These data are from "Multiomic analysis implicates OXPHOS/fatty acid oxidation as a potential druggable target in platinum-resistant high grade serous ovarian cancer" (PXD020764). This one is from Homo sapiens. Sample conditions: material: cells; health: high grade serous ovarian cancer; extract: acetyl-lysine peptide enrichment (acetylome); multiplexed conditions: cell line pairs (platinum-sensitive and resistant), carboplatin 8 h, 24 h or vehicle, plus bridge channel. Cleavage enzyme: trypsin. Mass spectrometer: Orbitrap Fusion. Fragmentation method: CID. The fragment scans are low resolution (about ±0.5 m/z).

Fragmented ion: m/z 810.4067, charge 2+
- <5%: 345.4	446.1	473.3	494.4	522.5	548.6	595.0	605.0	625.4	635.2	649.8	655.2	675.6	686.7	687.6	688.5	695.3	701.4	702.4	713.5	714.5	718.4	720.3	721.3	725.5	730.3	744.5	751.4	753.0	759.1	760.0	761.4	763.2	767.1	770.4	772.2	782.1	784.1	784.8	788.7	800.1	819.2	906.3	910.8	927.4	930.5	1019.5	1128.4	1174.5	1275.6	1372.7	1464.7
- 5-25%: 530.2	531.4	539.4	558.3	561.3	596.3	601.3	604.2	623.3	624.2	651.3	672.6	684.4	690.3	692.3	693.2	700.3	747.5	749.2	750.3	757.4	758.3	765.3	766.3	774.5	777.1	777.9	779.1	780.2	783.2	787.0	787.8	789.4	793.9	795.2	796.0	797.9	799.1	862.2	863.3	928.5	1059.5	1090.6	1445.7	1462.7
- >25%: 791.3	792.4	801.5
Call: (+229.16)-SEDEESLAGQK(+42.01)R, confident, 99%
Modified residues: a TMT 6/10/11-plex tag on the N-terminus and acetylation on K11 | Elemental formula: C63[13C]4H111N18[15N]O27 | Calculated monoisotopic mass: 1618.8001 Da | Precursor error: -0.8 ppm | Share of listed intensity explained: 21% | Backbone bonds with an ion: 10 of 11 | Taxon: Homo sapiens
Peaks accounted for:
345.4	y(2)
446.1	b(2)
473.3	y(3)
530.2	y(4)
561.3	b(3)
601.3	y(5)
690.3	b(4)
714.5	y(6)
791.3	a(5)
819.2	b(5)
906.3	b(6)
930.5	y(8)
1019.5	b(7)
1059.5	y(9)
1090.6	b(8)
1174.5	y(10)
1275.6	b(10)
1445.7	b(11)